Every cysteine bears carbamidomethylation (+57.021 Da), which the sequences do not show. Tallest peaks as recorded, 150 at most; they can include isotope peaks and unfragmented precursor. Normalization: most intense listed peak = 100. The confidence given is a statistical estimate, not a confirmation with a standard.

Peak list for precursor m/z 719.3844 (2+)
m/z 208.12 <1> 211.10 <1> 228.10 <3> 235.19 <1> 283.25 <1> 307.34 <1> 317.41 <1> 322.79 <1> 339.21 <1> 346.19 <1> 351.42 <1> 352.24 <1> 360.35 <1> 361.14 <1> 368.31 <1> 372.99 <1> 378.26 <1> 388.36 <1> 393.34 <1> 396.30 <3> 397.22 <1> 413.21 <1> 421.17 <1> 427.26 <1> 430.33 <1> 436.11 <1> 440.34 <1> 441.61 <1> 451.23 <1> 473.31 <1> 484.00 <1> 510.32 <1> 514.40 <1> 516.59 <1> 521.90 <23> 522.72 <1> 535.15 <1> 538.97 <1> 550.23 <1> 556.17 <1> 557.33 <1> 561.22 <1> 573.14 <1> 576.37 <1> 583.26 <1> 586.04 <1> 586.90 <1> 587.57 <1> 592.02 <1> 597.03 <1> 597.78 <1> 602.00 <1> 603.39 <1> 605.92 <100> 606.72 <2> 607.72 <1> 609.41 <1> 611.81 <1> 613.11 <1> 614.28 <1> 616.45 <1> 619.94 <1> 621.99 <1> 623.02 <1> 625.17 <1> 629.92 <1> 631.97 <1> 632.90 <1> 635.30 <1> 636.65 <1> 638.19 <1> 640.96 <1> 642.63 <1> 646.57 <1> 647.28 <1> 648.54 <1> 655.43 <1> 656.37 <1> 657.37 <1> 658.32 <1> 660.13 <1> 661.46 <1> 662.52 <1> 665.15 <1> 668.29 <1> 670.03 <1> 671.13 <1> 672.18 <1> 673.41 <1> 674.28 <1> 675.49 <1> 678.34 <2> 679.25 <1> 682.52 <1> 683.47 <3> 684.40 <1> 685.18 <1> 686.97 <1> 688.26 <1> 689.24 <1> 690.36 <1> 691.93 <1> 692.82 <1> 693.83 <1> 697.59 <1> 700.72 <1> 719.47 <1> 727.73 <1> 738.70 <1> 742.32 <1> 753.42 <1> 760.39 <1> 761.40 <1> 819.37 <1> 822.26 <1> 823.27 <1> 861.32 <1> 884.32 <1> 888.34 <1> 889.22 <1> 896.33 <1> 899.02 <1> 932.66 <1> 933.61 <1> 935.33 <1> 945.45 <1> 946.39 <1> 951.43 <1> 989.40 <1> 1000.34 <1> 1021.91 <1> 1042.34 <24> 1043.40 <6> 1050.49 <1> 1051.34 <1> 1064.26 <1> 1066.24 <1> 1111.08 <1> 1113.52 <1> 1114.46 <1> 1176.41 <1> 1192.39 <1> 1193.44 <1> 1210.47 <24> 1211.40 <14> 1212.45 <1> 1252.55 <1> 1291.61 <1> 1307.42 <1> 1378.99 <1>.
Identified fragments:
1042.34: y11
521.90: y11^2+
1210.47: y13 +PA
605.92: y13^2+
396.30: b4
678.34: b7 +PGQ
397.22: b4 isotope
679.25: b7 isotope
1043.40: y11 isotope
1211.40: y13 isotope
Leading candidate: VQPAPGQSGIDAAVK 90%
Formula: C62H104N18O21
Theoretical neutral mass: 1436.7623 Da
Bond coverage: 3 of 14
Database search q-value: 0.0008
From protein: Acyl-coenzyme A dehydrogenase (fadE, Q88LN6)
Location: 760-774
Protein's organism: Pseudomonas putida
Observed mass: 1436.754 Da

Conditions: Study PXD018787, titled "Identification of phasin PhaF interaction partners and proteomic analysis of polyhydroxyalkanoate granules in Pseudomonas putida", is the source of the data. In terms of species, the sample is from Pseudomonas putida KT2440. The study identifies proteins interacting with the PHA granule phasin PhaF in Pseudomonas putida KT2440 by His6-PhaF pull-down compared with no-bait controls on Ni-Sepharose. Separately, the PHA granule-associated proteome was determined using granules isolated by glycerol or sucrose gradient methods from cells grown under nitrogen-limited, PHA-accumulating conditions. Experimental condition: strain: KT2440; material: PHA granules; medium: M63 nitrogen-limited minimal medium with 15 mM sodium octanoate; time: 24 hours; extract: glycerol gradient granule isolation. Enzymatic digestion was performed using trypsin. Acquisition details: instrument LTQ Orbitrap Velos, fragmentation CID. MS2 resolution: low (0.5 m/z tolerance).